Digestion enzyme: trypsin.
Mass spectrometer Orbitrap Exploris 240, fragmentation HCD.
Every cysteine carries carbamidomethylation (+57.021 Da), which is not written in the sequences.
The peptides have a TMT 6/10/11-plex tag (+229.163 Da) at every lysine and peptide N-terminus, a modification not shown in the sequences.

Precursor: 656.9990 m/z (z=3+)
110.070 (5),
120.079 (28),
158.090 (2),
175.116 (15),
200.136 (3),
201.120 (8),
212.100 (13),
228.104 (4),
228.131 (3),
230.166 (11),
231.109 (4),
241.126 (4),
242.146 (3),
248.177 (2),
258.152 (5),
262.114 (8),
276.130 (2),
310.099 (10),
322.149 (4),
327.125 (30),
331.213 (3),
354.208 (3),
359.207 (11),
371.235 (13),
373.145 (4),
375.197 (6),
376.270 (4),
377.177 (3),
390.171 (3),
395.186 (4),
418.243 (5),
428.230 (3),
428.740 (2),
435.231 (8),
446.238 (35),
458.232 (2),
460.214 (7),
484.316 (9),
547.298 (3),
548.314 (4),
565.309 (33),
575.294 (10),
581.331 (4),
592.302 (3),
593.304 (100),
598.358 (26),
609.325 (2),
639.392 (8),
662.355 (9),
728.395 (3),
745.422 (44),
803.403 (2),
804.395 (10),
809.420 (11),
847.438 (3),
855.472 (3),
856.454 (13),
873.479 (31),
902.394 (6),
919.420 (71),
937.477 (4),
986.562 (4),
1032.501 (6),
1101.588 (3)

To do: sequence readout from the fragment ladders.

The precursor has m/z 656.9990 and charge 3+, which gives a neutral mass of 1967.975 Da.

We read the y series from the C-terminus, starting from water plus a proton (19.018):
y1 175.116: +156.098 = R
y2 322.149: +147.033 = M(+15.99)
y3 435.231: +113.082 = L/I
y4 548.314: +113.083 = L/I
y5 662.355: +114.041 = N
y6 809.420: +147.065 = F
y7 937.477: +128.057 = Q
Last y -> MH+ (whole peptide): 1031.51 = residues not identified by this step

Reading from the N-terminal end, the b series starts at a proton (1.007):
b1 359.207: +358.200 = E with the terminal +229.16
b2 446.238: +87.031 = S
b3 593.304: +147.066 = F
b5 804.395: +211.091 = a mass that would fit N + P
b6 919.420: +115.025 = D
b7 1032.501: +113.081 = L/I

Putting the steps together: ESF[211.091 Da]DLQFNLLM(+15.99)R. This is not a full sequence. L = Leu or Ile.

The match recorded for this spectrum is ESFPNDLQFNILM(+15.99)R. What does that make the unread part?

The gap of 211.091 is PN, calculated 211.096.
Total: 1967.998 Da calculated, 1967.975 Da from the precursor.

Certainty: almost certain, 99%
Matched peaks: y1 at 175.116 | y2 at 322.149 | y3 at 435.231 | y4 at 548.314 | y5 at 662.355 | y6 at 809.420 | y7 at 937.477 | b1 at 359.207 | b2 at 446.238 | b3 at 593.304 | b5 at 804.395 | b6 at 919.420 | b7 at 1032.501 | y1-17 at 158.090 | y2-64 at 258.152 | y3-64 at 371.235 | y4-64 at 484.316 | y5-64 at 598.358 | y6-64 at 745.422 | y7-64 at 873.479 | y8-64 at 986.562 | y9-64 at 1101.588 | b2-18 at 428.230 | b3-18 at 575.294 | b6-17 at 902.394 | a1 at 331.213 | a2 at 418.243 | a3 at 565.309 | internal NI-28 at 200.136 | internal PN at 212.100 | internal NI at 228.131 | internal LQ at 242.146 | internal FN at 262.114 | internal QF at 276.130 | internal PND at 327.125 | internal FNI at 375.197 | internal QFN at 390.171 | imm(F) at 120.079 | tag ion at 230.166